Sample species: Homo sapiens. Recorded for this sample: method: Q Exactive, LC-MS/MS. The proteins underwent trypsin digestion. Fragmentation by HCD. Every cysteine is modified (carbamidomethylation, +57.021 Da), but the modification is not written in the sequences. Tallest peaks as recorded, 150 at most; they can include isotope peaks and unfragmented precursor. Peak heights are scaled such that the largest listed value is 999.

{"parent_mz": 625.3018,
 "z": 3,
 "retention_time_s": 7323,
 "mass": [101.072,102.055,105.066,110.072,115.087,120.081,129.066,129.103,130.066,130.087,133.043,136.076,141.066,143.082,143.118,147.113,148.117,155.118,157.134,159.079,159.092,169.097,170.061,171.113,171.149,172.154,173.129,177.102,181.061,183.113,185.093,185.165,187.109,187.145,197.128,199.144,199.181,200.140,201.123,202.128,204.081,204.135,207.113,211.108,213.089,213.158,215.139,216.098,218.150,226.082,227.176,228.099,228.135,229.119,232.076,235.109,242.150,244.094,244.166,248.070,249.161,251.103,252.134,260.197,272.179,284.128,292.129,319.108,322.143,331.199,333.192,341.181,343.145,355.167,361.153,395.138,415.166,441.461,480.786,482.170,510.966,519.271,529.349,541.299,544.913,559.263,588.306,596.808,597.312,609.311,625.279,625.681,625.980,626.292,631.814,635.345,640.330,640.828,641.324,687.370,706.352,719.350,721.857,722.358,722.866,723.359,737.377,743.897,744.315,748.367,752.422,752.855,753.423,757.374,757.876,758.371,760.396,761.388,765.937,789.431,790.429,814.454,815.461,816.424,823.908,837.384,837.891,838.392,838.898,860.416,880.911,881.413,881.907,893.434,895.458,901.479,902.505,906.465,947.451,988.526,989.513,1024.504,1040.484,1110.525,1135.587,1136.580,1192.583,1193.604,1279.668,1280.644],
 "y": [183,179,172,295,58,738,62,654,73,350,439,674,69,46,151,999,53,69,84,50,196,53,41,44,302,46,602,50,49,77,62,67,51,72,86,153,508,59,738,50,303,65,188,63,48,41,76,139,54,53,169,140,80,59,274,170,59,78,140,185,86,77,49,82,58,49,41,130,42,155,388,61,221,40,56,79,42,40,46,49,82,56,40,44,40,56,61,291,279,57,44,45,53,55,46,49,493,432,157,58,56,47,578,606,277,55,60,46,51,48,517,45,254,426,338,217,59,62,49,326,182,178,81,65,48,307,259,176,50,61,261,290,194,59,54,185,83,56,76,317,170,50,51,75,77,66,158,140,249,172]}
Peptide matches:
* LSCAYSGFSSPRVEWK: 0.99
Modified residues: only the fixed ones
Theoretical neutral mass: 1872.8829 Da
Precursor mass error: +0.4 ppm
Matched intensity: 63%
From protein: Junctional adhesion molecule A (F11R, Q9Y624)
Protein's organism: Homo sapiens
Observed mass: 1872.884 Da
Order not shown by the fragments: P11-E14
Fragment annotation:
- 102.055: E immonium
- 120.081: F immonium
- 129.103: y1-H2O
- 130.087: y1-NH3
- 133.043: C(cam) immonium
- 136.076: Y immonium
- 147.113: y1
- 148.117: y1 iso1
- 159.092: W immonium
- 173.129: a2
- 183.113: b2-H2O
- 185.093: int. SP
- 201.123: b2
- 202.128: b2 iso1
- 204.081: int. CA-CO
- 207.113: int. AY-CO
- 211.108: int. VE-H2O
- 229.119: int. VE
- 232.076: int. CA
- 235.109: int. AY
- 248.070: int. SC
- 251.103: int. YS
- 292.129: int. SGF
- 319.108: int. SCA
- 333.192: y2
- 343.145: b3-H2O
- 361.153: b3
- 395.138: int. CAY
- 482.170: int. SCAY
- 588.306: y10-NH3 2+
- 596.808: y10 2+
- 597.312: y10 2+ iso1
- 631.814: y11-NH3 2+
- 640.330: y11 2+
- 640.828: y11 2+ iso1
- 641.324: y11 2+ iso2
- 721.857: y12 2+
- 722.358: y12 2+ iso1
- 722.866: y12 2+ iso2
- 748.367: y13-H2O 2+
- 757.374: y13 2+
- 757.876: y13 2+ iso1
- 758.371: y13 2+ iso2
- 814.454: y6
- 815.461: y6 iso1
- 837.384: y14 2+
- 837.891: y14 2+ iso1
- 838.392: y14 2+ iso2
- 838.898: y14 2+ iso3
- 880.911: y15 2+
- 881.413: y15 2+ iso1
- 881.907: y15 2+ iso2
- 901.479: y7
- 988.526: y8
- 1135.587: y9
- 1136.580: y9 iso1